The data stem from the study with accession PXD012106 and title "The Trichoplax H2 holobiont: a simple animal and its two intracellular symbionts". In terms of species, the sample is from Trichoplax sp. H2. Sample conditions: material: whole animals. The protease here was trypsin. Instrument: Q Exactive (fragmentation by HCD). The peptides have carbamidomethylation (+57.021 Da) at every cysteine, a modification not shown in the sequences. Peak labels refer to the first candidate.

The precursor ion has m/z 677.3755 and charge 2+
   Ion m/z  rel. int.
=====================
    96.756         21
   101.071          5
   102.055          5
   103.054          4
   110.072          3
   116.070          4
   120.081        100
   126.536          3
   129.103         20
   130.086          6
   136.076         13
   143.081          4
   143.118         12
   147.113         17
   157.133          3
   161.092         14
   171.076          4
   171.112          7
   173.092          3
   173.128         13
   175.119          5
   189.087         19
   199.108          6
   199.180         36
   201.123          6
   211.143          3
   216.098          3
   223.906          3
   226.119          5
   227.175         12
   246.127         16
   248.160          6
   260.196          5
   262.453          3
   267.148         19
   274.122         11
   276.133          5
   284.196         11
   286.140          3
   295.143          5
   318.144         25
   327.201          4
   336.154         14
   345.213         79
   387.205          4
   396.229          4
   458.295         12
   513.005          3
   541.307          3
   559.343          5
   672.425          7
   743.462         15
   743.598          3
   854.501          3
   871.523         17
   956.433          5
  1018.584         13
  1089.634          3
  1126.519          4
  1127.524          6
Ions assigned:
* 147.113 = y1 +K
* 248.160 = y2 +T
* 345.213 = y3 +P
* 458.295 = y4 +I
* 559.343 = y5 +T
* 672.425 = y6 +L
* 743.462 = y7 +A
* 871.523 = y8 +Q
* 1018.584 = y9 +F
* 189.087 = b2 +TS
* 336.154 = b3 +F
* 129.103 = y1-H2O
* 130.086 = y1-NH3
* 327.201 = y3-H2O
* 854.501 = y8-NH3
* 171.076 = b2-H2O
* 318.144 = b3-H2O
* 161.092 = a2
* 171.112 = int(PT-CO)
* 199.108 = int(PT)
* 211.143 = int(IP)
* 267.148 = int(FF-CO)
* 276.133 = int(FQ)
* 295.143 = int(FF)
* 101.071 = immonium Q
* 120.081 = immonium F
Match: TSFFQALTIPTK
ID confidence: 0.99
Modifications: none
Molecular formula: C64H100N14O18
Protein: 60S acidic ribosomal protein P0 (TRIADDRAFT_63360, B3S429)
Residues: 135-146
Observed mass: 1352.736 Da
Residues whose order the peaks leave open: T1-S2